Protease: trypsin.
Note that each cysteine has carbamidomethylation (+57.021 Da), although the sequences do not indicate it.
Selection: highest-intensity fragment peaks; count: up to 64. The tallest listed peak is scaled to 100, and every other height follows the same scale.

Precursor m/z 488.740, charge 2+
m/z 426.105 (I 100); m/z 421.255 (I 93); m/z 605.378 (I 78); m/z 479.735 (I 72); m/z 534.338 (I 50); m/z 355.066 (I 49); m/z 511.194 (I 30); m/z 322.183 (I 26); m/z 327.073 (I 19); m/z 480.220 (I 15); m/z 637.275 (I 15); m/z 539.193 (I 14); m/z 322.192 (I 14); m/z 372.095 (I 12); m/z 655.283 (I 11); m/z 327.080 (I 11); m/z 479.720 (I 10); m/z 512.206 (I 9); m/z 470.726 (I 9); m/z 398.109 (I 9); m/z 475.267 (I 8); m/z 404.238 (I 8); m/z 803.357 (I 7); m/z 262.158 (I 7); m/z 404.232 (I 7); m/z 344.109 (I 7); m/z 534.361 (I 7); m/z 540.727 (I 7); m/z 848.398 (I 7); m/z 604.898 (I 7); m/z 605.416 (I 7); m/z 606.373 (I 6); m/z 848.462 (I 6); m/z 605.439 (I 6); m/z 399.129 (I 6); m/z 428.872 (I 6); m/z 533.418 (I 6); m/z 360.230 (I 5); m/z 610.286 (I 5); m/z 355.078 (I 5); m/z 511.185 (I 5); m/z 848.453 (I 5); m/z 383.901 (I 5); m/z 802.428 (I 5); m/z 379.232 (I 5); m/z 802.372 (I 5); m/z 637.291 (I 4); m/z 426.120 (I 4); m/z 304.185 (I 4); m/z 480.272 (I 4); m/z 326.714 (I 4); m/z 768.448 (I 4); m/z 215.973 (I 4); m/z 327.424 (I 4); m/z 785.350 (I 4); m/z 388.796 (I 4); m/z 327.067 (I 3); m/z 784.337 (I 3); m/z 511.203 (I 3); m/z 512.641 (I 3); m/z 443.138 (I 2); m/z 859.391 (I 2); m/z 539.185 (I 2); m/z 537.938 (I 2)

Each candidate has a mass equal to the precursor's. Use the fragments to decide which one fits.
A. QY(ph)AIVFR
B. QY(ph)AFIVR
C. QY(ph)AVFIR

A; QY(ph)AIVFR.

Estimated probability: 98%
Marked peaks: 322.183 y2, 421.255 y3, 534.338 y4, 605.378 y5, 848.398 y6, 372.095 b2, 443.138 b3, 655.283 b5, 404.232 y3-NH3, 355.066 b2-NH3, 426.105 b3-NH3, 539.193 b4-NH3, 637.275 b5-H2O, 784.337 b6-H2O, 479.735 parent-H2O++, 480.220 parent-NH3++, 360.230 IVF internal